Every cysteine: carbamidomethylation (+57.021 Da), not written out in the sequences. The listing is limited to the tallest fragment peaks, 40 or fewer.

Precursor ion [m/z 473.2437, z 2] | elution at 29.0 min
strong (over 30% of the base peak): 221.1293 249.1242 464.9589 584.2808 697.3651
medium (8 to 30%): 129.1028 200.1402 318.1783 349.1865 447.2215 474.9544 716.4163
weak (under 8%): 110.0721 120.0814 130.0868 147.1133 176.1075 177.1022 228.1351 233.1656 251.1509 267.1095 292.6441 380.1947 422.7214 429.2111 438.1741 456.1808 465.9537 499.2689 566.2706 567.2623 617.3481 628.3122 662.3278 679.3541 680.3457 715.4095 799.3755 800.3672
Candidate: TFIHEGNK (prob. 99%)
Mods: none
Formula: C42H64N12O13
Mass error: +1.3 ppm
Organism: Homo sapiens
Measured neutral mass: 944.473 Da
Peak annotations: y1 (147.11), y3 (318.18), y4 (447.22), y5 (584.28), y5(2+) (292.64), y6 (697.37), y6(2+) (349.19), y7(2+) (422.72), b2 (249.12), b4 (499.27), b5 (628.31), b7 (799.38), y1-H2O (129.10), y1-NH3 (130.09), y4-H2O (429.21), y5-H2O (566.27), y6-H2O (679.35), a2 (221.13), internal IH (251.15), internal HE (267.11), internal IHE (380.19), internal HEGN (438.17), Imm-H (110.07), Imm-F (120.08)

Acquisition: Species of origin: Homo sapiens. These are HCD spectra.